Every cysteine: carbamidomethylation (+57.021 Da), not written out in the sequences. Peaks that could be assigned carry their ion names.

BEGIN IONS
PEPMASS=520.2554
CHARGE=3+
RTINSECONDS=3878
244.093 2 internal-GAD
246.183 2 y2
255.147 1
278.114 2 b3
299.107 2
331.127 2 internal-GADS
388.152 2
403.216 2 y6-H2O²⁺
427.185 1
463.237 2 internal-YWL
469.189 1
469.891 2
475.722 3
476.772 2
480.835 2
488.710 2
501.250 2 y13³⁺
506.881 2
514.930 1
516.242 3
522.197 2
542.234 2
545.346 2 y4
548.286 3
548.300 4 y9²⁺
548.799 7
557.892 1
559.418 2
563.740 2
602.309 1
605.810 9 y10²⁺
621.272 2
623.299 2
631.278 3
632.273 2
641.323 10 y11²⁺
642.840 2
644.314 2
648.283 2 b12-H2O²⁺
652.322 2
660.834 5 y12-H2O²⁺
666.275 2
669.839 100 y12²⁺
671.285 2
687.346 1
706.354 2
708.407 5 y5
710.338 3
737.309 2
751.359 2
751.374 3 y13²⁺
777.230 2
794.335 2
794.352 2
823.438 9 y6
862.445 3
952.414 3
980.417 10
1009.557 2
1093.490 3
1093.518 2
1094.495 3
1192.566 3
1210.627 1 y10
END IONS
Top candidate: GYGADSGKDYWLVK
How sure: confident
Other contenders: none found
Calculated monoisotopic mass: 1557.7464 Da
Precursor error: -1.3 ppm
Cleavages seen: 9 of 13
Observed mass: 1557.744 Da

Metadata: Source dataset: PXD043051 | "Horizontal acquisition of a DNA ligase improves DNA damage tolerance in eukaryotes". organism=Adineta vaga. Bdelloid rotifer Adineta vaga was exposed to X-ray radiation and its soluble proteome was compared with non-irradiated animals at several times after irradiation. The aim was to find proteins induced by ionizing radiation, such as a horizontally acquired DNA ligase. The digest was prepared with trypsin. Spectra from timsTOF Pro.